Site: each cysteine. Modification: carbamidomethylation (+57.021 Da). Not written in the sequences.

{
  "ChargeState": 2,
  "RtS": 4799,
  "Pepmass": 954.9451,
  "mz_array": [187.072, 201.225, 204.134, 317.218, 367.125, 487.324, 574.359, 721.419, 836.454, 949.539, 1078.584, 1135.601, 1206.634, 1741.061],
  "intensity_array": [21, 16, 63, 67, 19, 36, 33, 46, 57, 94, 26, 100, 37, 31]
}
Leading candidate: no peptide assigned
Neutral mass: 1907.876 Da

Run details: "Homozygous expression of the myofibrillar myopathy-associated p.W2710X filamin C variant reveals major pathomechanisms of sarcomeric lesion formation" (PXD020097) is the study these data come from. The sample was taken from Mus musculus. The study examines homozygous knock-in mice carrying the myofibrillar myopathy-associated filamin C p.W2711X truncation to uncover mechanisms of sarcomeric lesion formation. Type I and type II fibers were laser-microdissected from soleus muscle of homozygous and wild-type mice and compared by label-free spectral-counting proteomics. Sample details: material: soleus muscle fiber sarcoplasm, laser-microdissected; extract: tryptic digest. The proteins had been digested by trypsin. Source instrument: Q Exactive.